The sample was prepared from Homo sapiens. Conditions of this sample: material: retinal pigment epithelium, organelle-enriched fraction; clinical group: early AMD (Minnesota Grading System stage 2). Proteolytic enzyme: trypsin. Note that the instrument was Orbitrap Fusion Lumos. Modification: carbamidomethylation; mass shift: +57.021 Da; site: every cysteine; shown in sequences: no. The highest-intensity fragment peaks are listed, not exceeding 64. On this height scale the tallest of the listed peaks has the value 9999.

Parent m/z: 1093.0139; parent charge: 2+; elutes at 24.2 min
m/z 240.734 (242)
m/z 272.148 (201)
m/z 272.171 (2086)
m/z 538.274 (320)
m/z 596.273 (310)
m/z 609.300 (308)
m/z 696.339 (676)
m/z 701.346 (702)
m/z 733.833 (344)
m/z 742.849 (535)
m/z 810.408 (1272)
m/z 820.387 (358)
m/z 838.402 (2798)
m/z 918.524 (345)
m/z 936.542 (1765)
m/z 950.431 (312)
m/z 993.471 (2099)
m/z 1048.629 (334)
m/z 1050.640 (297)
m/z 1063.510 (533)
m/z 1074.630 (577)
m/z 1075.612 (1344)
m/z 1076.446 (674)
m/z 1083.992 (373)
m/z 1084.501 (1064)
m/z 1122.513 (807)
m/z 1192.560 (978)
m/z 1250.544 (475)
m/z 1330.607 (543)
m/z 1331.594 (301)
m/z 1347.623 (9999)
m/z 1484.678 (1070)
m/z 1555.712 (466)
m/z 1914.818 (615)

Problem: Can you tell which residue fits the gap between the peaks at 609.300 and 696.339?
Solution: The interval measures 87.039 and matches serine (S), residue mass 87.032.

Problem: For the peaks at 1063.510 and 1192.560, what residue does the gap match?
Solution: The gap comes to 129.050. The residue that fits is glutamate (E), residue mass 129.043.

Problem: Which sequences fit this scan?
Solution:
  LTASEQAHPQEPAESAHEPR - 99%

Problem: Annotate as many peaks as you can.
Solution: 272.171 -> y(2), 538.274 -> y(4), 609.300 -> y(5), 696.339 -> y(6), 701.346 -> b(7), 733.833 -> y(13)-H2O^2, 742.849 -> y(13)^2, 810.408 -> a(8), 820.387 -> b(8)-H2O, 838.402 -> b(8), 950.431 -> y(17)^2, 993.471 -> y(9), 1063.510 -> b(10), 1083.992 -> prec-H2O^2, 1084.501 -> prec-NH3^2, 1122.513 -> y(10), 1192.560 -> b(11), 1330.607 -> y(12)-NH3, 1347.623 -> y(12), 1484.678 -> y(13), 1555.712 -> y(14)

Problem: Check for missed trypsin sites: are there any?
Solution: None were missed.

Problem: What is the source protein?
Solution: A-kinase anchor protein 12 (AKAP12, Q02952), residues 350 to 369.

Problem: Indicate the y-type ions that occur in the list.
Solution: y2, y4, y5, y6, y9, y10, y12, y13, y14 and y17.